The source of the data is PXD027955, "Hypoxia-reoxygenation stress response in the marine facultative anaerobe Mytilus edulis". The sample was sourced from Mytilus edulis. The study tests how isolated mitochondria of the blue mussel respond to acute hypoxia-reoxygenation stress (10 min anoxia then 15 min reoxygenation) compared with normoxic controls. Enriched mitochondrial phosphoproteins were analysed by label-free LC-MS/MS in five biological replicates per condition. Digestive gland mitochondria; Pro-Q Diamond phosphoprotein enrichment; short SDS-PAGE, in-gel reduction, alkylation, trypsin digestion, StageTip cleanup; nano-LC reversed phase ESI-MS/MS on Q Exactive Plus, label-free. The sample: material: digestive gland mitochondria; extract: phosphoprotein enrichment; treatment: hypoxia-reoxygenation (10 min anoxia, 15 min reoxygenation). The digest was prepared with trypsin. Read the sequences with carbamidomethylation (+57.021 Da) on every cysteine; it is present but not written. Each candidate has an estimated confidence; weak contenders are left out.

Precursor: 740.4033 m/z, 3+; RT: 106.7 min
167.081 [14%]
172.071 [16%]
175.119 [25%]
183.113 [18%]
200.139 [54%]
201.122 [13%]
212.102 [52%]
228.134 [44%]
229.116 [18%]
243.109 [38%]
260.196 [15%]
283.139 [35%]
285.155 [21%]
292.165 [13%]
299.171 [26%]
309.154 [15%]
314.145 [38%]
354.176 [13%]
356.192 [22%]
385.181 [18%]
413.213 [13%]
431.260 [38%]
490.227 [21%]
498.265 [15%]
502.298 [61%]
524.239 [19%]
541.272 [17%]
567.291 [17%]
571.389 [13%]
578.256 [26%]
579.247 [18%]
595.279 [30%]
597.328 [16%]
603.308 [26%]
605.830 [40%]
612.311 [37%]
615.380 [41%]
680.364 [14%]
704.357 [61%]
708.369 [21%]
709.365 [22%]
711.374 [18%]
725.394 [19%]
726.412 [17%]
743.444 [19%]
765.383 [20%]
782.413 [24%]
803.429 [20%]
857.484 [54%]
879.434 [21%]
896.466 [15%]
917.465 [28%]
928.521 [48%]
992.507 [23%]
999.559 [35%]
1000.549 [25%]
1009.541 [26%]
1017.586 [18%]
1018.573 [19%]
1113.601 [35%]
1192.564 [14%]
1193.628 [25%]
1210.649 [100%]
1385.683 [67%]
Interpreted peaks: int GN = 172.071; a2 = 200.139; int PN = 212.102; b2 = 228.134; int NQ = 243.109; y2 = 260.196; int PNA = 283.139; int IGN = 285.155; b3 = 299.171; int ANQ = 314.145; int PNAA = 354.176; int NQL = 356.192; int ANQA = 385.181; b4 = 413.213; y4 = 431.260; y5 = 502.298; b5 = 541.272; b6-17 = 595.279; y12^2 = 605.830; b6 = 612.311; y6 = 615.380; b7-17 = 708.369; b7 = 725.394; y7-17 = 726.412; y7 = 743.444; b8-17 = 765.383; b8 = 782.413; y8 = 857.484; b9-17 = 879.434; b9 = 896.466; y9 = 928.521; b10-17 = 992.507; y10 = 999.559; b10 = 1009.541; y11 = 1113.601; y12-17 = 1193.628; y12 = 1210.649
Interpretation: NLANQAIGNLPNAANQLAGNIK, 99%
Modified residues: none; Theoretical neutral mass: 2218.1818 Da; Intensity explained: 66%; Cleavages seen: 18 of 21; Observed mass: 2218.188 Da; Residues the ladder does not order: N1-L2, G19-N20, I21-K22